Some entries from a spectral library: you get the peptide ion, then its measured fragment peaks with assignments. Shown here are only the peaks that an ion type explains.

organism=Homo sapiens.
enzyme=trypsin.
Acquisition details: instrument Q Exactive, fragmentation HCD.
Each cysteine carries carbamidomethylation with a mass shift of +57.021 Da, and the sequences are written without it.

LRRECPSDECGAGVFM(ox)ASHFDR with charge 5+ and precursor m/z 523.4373
290.1454 4 y2
295.1113 6 internal FM(ox)
300.1190 3 internal PSD
304.1671 3 internal GVF
358.1872 3 b5²⁺
408.1919 7 y7-CH4SO²⁺
437.2151 12 y3
440.1905 8 y7²⁺
450.2290 8 b7²⁺
481.7268 14 y8-CH4SO²⁺
498.7408 5 b8-H2O²⁺
499.2319 4 b8-NH3²⁺
507.7430 100 b8²⁺
513.7234 17 y8²⁺
559.7698 8 y10-CH4SO²⁺
572.2646 22 b9²⁺
574.2725 12 y4
591.7707 10 y10²⁺
652.2784 4 b10²⁺
661.3082 17 y5
680.7905 29 b11²⁺
698.3378 8 b5-NH3
716.3114 4 b12²⁺
732.3418 29 y6
744.8224 10 b13²⁺
815.3806 14 y7-CH4SO
879.3787 6 y7
1026.4426 6 y8
Conf.: 99%